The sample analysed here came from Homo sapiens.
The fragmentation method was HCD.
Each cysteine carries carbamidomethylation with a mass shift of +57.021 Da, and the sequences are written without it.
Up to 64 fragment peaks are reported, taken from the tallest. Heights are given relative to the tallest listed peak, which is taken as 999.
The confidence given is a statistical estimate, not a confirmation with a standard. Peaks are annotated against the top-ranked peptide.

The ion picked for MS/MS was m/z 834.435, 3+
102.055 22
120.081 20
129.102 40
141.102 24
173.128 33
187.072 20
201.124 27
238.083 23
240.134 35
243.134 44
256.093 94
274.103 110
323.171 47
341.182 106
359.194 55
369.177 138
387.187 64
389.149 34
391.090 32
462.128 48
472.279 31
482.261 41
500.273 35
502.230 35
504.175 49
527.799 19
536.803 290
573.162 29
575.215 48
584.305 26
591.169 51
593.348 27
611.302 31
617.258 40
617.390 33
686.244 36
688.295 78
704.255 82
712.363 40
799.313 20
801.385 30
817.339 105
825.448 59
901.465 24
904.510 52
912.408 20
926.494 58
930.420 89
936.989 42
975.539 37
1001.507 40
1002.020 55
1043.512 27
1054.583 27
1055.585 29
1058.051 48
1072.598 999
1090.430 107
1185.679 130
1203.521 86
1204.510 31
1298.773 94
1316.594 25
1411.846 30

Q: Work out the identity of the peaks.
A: 617.390 y5, 904.510 y8 +ASE, 975.539 y9 +A, 1072.598 y10 +P, 536.803 y10²⁺, 1185.679 y11 +I, 593.348 y11²⁺, 1298.773 y12 +L, 1411.846 y13 +I, 901.465 y16²⁺ +DCD, 936.989 y17²⁺ +A, 1001.507 y18²⁺ +E, 1058.051 y19²⁺ +L, 187.072 b2 +EG, 274.103 b3 +S, 387.187 b4 +I, 500.273 b5 +L, 1090.430 b10, 1203.521 b11 +I, 1316.594 b12 +L, 129.102 y1-H2O, 472.279 y4-NH3, 1054.583 y10-H2O, 1055.585 y10-NH3, 527.799 y10-H2O²⁺, 256.093 b3-H2O, 369.177 b4-H2O, 482.261 b5-H2O, 611.302 b6-H2O, 102.055 a1, 359.194 a4, 173.128 internal-SI-CO, 201.124 internal-SI, 240.134 internal-PAA, 243.134 internal-LE, 389.149 internal-CDI, 391.090 internal-DCD, 462.128 internal-ADCD, 502.230 internal-CDIL, 504.175 internal-DCDI, 584.305 internal-PAASEK

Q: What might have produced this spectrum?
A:
  EGSILEADCDILIPAASEKQLTK (prob. 99%)

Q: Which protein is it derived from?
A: Glutamate dehydrogenase 1, mitochondrial (GLUD1, P00367), residues 368 to 390.